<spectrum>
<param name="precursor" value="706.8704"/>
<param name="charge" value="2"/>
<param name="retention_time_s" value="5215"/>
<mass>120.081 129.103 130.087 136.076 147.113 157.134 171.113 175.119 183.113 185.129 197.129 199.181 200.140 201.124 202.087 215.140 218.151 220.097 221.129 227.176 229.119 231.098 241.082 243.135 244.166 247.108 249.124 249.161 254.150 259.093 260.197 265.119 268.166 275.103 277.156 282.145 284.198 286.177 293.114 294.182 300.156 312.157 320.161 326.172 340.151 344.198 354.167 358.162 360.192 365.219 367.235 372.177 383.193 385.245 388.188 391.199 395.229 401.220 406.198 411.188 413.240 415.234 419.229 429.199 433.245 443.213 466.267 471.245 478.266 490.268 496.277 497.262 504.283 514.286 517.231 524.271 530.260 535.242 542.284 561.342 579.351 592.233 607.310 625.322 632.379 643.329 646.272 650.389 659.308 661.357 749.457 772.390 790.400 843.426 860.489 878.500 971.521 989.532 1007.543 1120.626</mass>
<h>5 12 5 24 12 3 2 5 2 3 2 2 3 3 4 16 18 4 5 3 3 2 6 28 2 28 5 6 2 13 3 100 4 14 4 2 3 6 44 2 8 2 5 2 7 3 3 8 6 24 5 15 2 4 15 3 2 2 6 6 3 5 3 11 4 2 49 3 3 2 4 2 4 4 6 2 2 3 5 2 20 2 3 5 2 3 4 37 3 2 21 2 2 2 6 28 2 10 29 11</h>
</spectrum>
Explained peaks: 265.119: a2; 466.267: y4; 293.114: b2; 650.389: y6; 1007.543: y9; 878.500: y8; 243.135: int(LE); 365.219: y3; 136.076: Y immonium; 749.457: y7; 579.351: y5; 218.151: y2; 215.140: int(IT); 388.188: b3-H2O; 372.177: int(LEE); 275.103: b2-H2O; 259.093: int(EE); 147.113: y1; 129.103: y1-H2O; 429.199: int(EEVA); 1120.626: y10; 989.532: y9-H2O; 358.162: int(EEV); 300.156: int(EVA); 340.151: int(EEV-H2O); 286.177: int(AIT); 249.161: int(YL-CO); 517.231: b4-H2O; 406.198: b3; 241.082: int(EE-H2O); 860.489: y8-H2O; 320.161: int(TFA); 120.081: F immonium; 130.087: y1-NH3; 249.124: int(TF); 221.129: int(TF-CO); 385.245: int(VAIT); 433.245: int(AITF); 277.156: int(YL); 646.272: b5-H2O; 268.166: int(AIT-H2O); 185.129: int(AI); 535.242: b4; 413.240: int(EVAI); 157.134: int(AI-CO); 471.245: int(LEEV); 201.124: y2-NH3; 200.140: y2-H2O; 229.119: int(EV); 354.167: int(LEE-H2O); 284.198: int(VAI); 197.129: int(IT-H2O); 561.342: y5-H2O; 231.098: int(EE-CO); 632.379: y6-H2O; 282.145: int(EVA-H2O); 171.113: int(VA)
Peptide candidates:
#1 EYLEEVAITFAK | 99%
Theoretical neutral mass: 1411.7235 Da | Error: +1.9 ppm | Intensity explained: 82% | Taxon: Homo sapiens | Residues the ladder does not order: E1-Y2

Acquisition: Sampled organism(s): Homo sapiens. The sample: clinical group: histologically normal; time: fetal; material: liver; extract: basic reversed-phase peptide fractionation; method: basic reversed-phase fractionation, LTQ Orbitrap Elite; fraction: 06. Fragmentation was carried out by HCD.